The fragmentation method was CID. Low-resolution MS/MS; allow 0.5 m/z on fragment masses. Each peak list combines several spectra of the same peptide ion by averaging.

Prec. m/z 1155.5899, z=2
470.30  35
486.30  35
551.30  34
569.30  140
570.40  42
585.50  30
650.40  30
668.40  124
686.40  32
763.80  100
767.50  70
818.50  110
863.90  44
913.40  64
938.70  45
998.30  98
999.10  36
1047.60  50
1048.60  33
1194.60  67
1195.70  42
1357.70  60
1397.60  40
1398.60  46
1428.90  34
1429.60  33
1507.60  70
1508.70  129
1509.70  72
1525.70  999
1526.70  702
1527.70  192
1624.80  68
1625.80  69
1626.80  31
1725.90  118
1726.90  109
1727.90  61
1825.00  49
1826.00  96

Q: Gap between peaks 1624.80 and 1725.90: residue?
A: Gap: 101.10 | Match: threonine (T) | Residue mass: 101.05

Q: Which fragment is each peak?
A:
1525.70 → y13
1526.70 → y13 13C
1508.70 → y13-NH3
668.40 → b7-H2O
1725.90 → y15
818.50 → y7
1726.90 → y15 13C
763.80 → y13++
998.30 → y18++
1509.70 → y13-NH3 13C
767.50 → b8-H2O
1625.80 → y14 13C
1624.80 → y14
1194.60 → y10
1357.70 → y11
1047.60 → y9
1825.00 → y16
1195.70 → y10 13C
486.30 → b5
1048.60 → y9 13C
686.40 → b7

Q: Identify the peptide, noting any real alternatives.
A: VTDAVVTVPAYFNDSQRQATK
Posterior probability: 99%
Also possible: -